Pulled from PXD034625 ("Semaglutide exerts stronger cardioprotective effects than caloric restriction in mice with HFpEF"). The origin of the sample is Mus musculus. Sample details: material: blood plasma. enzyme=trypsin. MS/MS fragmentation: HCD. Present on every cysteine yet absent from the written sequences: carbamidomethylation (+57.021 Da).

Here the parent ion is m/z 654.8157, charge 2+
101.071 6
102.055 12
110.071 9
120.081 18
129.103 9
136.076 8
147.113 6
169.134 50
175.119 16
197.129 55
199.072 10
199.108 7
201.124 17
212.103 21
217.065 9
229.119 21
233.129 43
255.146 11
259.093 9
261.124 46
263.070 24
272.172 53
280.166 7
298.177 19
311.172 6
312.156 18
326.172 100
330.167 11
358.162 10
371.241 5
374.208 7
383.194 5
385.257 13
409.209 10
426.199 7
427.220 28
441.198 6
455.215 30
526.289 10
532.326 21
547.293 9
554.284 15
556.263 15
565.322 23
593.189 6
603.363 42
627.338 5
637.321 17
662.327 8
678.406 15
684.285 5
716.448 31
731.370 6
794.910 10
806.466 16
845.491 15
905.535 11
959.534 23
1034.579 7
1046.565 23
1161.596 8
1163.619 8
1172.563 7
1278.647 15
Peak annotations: {"E immonium": 102.06, "F immonium": 120.08, "y1+": 175.12, "b2-CH4SO+": 199.07, "y2-NH3+": 255.15, "b2+": 263.07, "y2+": 272.17, "y3+": 385.26, "y4+": 532.33, "b5+": 593.19, "y5+": 603.36, "y6+": 716.45, "y7+": 845.49, "y8+": 959.53, "y9+": 1046.57, "y10+": 1161.60}
Candidate: M[+15.9949]DSNELAFIPR (prob. 99%)
Modified residues: oxidation on M1 | Theoretical neutral mass: 1307.6180 Da | Mass error: -0.9 ppm | Intensity explained: 29% | Protein match: Immunoglobulin superfamily containing leucine-rich repeat protein (Islr, Q6GU68) | Neutral mass: 1307.617 Da | Residues the ladder does not order: none